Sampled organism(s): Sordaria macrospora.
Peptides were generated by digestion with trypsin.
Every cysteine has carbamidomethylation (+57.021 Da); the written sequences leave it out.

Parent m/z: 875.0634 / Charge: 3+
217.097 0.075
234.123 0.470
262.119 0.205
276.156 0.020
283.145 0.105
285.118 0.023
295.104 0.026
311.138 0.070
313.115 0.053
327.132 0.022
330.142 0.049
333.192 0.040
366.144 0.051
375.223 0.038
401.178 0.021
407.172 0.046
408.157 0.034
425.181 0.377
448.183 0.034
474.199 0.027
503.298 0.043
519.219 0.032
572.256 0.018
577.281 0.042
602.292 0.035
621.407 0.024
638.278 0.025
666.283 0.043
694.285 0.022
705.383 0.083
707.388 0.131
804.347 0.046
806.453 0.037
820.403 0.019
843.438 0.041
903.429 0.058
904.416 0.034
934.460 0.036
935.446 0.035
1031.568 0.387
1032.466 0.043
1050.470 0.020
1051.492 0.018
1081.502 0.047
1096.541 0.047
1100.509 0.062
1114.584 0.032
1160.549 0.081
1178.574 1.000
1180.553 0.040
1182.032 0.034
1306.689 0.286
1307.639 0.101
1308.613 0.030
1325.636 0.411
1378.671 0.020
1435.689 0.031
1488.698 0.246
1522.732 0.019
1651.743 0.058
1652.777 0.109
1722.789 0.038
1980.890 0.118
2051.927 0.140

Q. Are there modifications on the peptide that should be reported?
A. No, none.

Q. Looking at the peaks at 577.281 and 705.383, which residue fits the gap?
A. A residue mass of 128.095, that of lysine (K), matches the observed gap of 128.102.

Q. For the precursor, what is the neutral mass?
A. Using (m/z − 1.00728) × 3, the mass is 2622.168 Da.

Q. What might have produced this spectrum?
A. NFYFAGSNAYYFPFNDKSDVEK (prob. 99%)

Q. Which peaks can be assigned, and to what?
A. 276.156 (y2 +EK), 375.223 (y3 +V), 577.281 (y5 +SD), 705.383 (y6 +K), 820.403 (y7 +D), 934.460 (y8 +N), 1081.502 (y9 +F), 1178.574 (y10 +P), 1325.636 (y11 +F), 1488.698 (y12 +Y), 1651.743 (y13 +Y), 1722.789 (y14 +A), 1980.890 (y17 +GSN), 2051.927 (y18 +A), 262.119 (b2 +NF), 425.181 (b3 +Y), 572.256 (b4 +F), 1160.549 (y10-18), 1307.639 (y11-18), 1308.613 (y11-17), 407.172 (b3-18), 408.157 (b3-17), 234.123 (a2), 283.145 (internal FY-28), 311.138 (internal FY), 327.132 (internal YY), 330.142 (internal AGSN), 474.199 (internal YYF), 602.292 (internal PFNDK)
Apparently also in the isolation window: LNSGAEM[+15.9949]PQVGFGLWK/2 at m/z 875.43, with 333.192 (y2), 503.298 (y4), 707.388 (y6), 806.453 (y7), 1031.568 (y9), 1100.509 (b11), 1378.671 (y12), 1522.732 (y14)